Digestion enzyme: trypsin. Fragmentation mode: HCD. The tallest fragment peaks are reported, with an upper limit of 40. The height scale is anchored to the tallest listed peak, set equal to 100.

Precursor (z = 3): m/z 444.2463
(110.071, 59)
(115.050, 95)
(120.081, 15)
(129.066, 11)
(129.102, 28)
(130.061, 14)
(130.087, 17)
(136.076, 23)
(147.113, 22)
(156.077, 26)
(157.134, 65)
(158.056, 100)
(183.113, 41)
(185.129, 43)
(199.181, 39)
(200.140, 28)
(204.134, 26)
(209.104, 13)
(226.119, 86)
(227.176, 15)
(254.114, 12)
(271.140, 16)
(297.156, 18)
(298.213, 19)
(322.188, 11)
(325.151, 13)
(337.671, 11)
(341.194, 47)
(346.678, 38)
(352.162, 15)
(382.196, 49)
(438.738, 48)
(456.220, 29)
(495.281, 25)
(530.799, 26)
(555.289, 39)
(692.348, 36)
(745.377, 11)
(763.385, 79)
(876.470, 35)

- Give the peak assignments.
  b1 (158.056), y7 (763.385), IA-CO internal (157.134), immonium H (110.071), y7++ (382.196), y8++ (438.738), y3 (341.194), IA internal (185.129), II-CO internal (199.181), y5 (555.289), y6++ (346.678), y6 (692.348), y8 (876.470), y4 (456.220), y1-H2O (129.102), y10++ (530.799), y2 (204.134), y9++ (495.281), y1 (147.113), IAI internal (298.213), y1-NH3 (130.087), b2 (271.140), II internal (227.176), HVD internal (352.162), a1 (130.061), AH internal (209.104), b3-NH3 (325.151), b2-NH3 (254.114), y7-H2O (745.377), IAH internal (322.188), y6-H2O++ (337.671)

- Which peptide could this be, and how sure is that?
  (carb)-NIAIIAHVDHGK, probability 85%

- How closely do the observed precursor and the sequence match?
  The calculated m/z comes out at 444.2457, for an error of +1.3 ppm.